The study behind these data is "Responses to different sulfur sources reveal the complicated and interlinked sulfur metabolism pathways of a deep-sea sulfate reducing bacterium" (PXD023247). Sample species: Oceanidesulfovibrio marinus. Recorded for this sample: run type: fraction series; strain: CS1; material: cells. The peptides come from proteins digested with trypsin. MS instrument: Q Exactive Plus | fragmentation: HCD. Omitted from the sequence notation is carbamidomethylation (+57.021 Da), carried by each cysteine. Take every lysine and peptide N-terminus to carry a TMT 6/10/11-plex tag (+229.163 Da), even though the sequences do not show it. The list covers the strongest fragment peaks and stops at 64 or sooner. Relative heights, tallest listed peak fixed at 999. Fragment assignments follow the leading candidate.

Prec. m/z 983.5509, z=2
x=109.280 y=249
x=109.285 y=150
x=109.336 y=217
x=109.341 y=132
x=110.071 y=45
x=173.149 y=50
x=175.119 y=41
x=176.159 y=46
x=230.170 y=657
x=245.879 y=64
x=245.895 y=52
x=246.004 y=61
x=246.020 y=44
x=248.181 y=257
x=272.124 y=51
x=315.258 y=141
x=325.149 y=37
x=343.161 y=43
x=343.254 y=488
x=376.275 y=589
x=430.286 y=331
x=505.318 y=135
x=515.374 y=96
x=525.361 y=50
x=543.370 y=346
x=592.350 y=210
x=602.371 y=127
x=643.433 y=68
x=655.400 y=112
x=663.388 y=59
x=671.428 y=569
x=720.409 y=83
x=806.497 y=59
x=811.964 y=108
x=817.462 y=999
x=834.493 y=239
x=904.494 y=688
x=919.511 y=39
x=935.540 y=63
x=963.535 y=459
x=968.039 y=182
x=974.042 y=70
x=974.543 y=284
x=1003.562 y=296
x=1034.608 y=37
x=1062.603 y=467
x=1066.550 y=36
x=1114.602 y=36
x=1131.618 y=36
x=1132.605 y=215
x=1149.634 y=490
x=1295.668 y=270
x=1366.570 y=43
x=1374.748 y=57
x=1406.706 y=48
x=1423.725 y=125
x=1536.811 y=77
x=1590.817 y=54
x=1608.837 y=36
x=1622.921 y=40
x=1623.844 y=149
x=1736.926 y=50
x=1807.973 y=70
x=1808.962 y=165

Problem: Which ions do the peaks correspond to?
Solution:
m/z 376.275: y1
m/z 505.318: y2
m/z 592.350: y3
m/z 663.388: y4
m/z 720.409: y5
m/z 817.462: y6
m/z 904.494: y7
m/z 1003.562: y8
m/z 1132.605: y9
m/z 1295.668: y10
m/z 1423.725: y11
m/z 1536.811: y12
m/z 1623.844: y13
m/z 343.254: b1
m/z 430.286: b2
m/z 543.370: b3
m/z 671.428: b4
m/z 834.493: b5
m/z 963.535: b6
m/z 1062.603: b7
m/z 1149.634: b8
m/z 1374.748: b11
m/z 1590.817: b13
m/z 1114.602: y9-H2O
m/z 1406.706: y11-NH3
m/z 525.361: b3-H2O
m/z 1131.618: b8-H2O
m/z 315.258: a1
m/z 515.374: a3
m/z 643.433: a4
m/z 806.497: a5
m/z 935.540: a6
m/z 1034.608: a7
m/z 974.543: precursor-H2O++
m/z 230.170: tag ion

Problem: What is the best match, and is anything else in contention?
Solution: LSLQYEVSPGASEK
Posterior probability: 99%
Also possible: none

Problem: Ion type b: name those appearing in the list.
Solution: b1, b2, b3, b4, b5, b6, b7, b8, b11 and b13.